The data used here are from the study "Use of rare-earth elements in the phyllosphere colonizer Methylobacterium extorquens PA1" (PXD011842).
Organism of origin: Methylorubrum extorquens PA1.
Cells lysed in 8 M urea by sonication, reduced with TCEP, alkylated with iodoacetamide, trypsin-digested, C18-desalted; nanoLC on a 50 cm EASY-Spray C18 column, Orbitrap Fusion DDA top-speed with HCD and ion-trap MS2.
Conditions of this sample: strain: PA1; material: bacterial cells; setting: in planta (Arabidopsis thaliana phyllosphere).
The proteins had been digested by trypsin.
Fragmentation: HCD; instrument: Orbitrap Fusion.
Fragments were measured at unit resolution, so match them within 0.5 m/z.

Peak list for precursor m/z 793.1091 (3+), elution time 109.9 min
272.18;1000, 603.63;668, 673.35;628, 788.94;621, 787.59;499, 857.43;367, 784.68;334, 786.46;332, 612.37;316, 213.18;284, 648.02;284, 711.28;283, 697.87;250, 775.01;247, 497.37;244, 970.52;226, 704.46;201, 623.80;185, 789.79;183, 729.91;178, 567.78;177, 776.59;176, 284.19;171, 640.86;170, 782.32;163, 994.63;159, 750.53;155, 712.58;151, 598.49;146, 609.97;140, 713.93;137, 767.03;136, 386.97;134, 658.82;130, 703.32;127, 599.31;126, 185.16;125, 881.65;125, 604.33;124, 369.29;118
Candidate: VLALGADAVAIGTAALIALGDNDPR
Assignment confidence: 0.99
Modified residues: none
Elemental formula: C104H177N29O34
Theoretical neutral mass: 2376.3013 Da
Matched intensity: 57%
Bond coverage: 12 of 24
Measured neutral mass: 2376.305 Da
Order not shown by the fragments: V1-L2, L4-A8, A10-I11, G12-A14, G20-D23, P24-R25
Annotation: {"a2+": 185.16, "b2+": 213.18, "y2+": 272.18, "b3+": 284.19, "a4+ or y3-H2O+": 369.29, "a6+": 497.37, "b14-H2O++": 603.63, "b14++": 612.37, "b15++": 648.02, "y6+": 673.35, "b16++": 704.46, "b8+": 711.28, "y16++": 784.68, "y7+": 786.46, "y8+": 857.43, "b20++ or b10+": 881.65, "y9+": 970.52, "b11+": 994.63}